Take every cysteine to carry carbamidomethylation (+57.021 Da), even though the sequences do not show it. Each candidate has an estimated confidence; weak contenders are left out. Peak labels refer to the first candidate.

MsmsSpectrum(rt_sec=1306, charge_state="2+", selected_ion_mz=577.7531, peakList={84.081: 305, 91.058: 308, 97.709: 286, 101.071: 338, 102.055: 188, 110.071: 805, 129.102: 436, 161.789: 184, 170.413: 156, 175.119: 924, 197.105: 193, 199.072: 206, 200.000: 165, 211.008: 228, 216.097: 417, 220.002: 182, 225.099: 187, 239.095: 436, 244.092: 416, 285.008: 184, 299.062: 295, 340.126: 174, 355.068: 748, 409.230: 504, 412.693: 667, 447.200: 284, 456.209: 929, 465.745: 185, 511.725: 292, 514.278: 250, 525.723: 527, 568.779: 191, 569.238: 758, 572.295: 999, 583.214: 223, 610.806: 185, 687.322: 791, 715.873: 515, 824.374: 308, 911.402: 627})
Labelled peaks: 175.12 is y1, 409.23 is y3, 572.30 is y4, 687.32 is y5, 824.37 is y6, 412.69 is y6 2+, 911.40 is y7, 456.21 is y7 2+, 244.09 is b2, 583.21 is b5, 447.20 is y7-H2O 2+, 511.73 is y8-H2O 2+, 216.10 is a2, 569.24 is precursor-NH3 2+, 197.11 is int. SH-CO, 225.10 is int. SH, 340.13 is int. SHD, 102.06 is E immonium, 110.07 is H immonium
Match: NESHDYPHR
Assignment confidence: 99%
Could also be: none close
Formula: C48H67N17O17
Error: +1.4 ppm
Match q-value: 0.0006
Precursor neutral mass: 1153.492 Da
Order taken from the database: N1-E2, P7-H8

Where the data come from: The study's record names Homo sapiens and Mus musculus. Peptides were produced with trypsin as the protease. For these measurements the instrument was Q Exactive.